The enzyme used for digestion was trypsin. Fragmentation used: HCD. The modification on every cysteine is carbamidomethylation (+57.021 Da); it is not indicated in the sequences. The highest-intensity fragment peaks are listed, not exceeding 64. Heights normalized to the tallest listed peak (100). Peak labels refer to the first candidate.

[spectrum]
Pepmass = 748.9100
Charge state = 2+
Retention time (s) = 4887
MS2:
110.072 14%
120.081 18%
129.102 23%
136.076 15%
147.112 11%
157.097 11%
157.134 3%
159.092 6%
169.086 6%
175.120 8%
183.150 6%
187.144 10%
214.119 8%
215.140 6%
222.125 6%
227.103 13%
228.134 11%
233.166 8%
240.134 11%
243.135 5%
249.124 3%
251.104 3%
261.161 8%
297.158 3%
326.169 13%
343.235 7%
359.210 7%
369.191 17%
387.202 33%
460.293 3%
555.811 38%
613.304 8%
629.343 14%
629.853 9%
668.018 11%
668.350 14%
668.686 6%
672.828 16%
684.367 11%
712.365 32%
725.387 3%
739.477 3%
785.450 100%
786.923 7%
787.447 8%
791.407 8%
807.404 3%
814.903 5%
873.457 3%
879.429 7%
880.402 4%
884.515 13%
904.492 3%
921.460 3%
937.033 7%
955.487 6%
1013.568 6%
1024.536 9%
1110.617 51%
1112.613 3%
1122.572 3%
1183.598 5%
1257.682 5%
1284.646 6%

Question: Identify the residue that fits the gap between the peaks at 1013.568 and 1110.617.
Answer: The difference is 97.049, which corresponds to proline (P), residue mass 97.053.

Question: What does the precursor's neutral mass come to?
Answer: Result 1495.805 Da; calc: (m/z − 1.00728) × 2.

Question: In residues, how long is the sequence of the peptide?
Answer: The peptide has 13 residues.

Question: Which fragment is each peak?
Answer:
m/z 175.120: y1 +R
m/z 460.293: y4 +VVS
m/z 785.450: y7 +PEV
m/z 884.515: y8 +V
m/z 1013.568: y9 +E
m/z 1110.617: y10 +P
m/z 555.811: y10²⁺
m/z 1257.682: y11 +F
m/z 629.343: y11²⁺
m/z 240.134: b2 +(-17.03)-QK
m/z 387.202: b3 +F
m/z 613.304: b5 +PE
m/z 712.365: b6 +V
m/z 222.125: b2-H2O
m/z 369.191: b3-H2O
m/z 791.407: b7-H2O
m/z 359.210: a3
m/z 684.367: a6
m/z 227.103: int(PE)
m/z 326.169: int(PEV)
m/z 120.081: imm F

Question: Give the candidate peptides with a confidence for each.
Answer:
- (-17.03)-QKFPEVPEVVVSR - 0.99

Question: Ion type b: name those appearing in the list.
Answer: b2, b3, b5 and b6.

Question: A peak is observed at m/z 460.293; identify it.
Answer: m/z 460.293 is due to y4, that is, the last 4 residues (VVSR), charge 1+.

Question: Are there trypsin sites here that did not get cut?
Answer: 1 altogether: after K2.